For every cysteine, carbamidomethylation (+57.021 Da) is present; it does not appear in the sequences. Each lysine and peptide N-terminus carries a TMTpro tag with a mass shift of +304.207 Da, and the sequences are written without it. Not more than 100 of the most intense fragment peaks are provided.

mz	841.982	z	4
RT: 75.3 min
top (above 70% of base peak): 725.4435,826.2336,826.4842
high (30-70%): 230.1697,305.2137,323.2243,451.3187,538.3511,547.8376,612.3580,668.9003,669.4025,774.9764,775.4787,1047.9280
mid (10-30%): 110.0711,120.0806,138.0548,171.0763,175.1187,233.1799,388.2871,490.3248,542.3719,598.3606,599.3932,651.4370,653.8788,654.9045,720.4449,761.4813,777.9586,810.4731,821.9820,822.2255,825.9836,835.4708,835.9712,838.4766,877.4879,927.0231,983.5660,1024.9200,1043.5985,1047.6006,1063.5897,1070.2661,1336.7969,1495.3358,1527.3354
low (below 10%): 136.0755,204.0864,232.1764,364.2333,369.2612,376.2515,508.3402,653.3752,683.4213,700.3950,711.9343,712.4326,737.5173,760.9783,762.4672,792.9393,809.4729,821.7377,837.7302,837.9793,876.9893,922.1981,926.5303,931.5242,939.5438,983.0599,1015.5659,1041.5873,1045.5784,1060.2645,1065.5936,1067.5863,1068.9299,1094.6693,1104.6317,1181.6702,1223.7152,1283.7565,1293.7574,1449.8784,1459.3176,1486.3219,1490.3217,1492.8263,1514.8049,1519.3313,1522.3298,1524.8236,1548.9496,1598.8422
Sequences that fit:
1. KLEDEILVM(+15.99)DDQNNKLSK (prob. 0.99)
Modifications: oxidation on M9
Explained intensity: 42%
Backbone bonds with an ion: 15 of 17
Protein match: Myosin-11 (MYH11, P35749)
Order taken from the database: L2-E3, Q12-N13
Ions assigned: 305.2137 [tag ion], 369.2612 [b(1)++], 451.3187 [y(1)], 490.3248 [b(3)++], 538.3511 [y(2)], 542.3719 [y(4)++], 547.8376 [b(4)++], 599.3932 [y(5)++], 612.3580 [b(5)++], 651.4370 [y(3)], 668.9003 [b(6)++], 669.4025 [b(6)++ iso1], 711.9343 [y(7)-NH3++], 712.4326 [y(7)-NH3++ iso1], 720.4449 [y(7)++], 725.4435 [b(7)++], 737.5173 [b(1)], 774.9764 [b(8)++], 775.4787 [b(8)++ iso1], 777.9586 [y(8)++], 825.9836 [prec-CH4SO++++], 835.4708 [y(9)++], 835.9712 [y(9)++ iso1], 837.7302 [prec-NH3++++], 837.9793 [prec-NH3++++ iso1], 1094.6693 [b(4)], 1223.7152 [b(5)], 1336.7969 [b(6)], 1449.8784 [b(7)], 1548.9496 [b(8)]

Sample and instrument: The analysed material came from Homo sapiens. Peptides were produced with trypsin as the protease. Data were collected with HCD fragmentation on Orbitrap Exploris 480.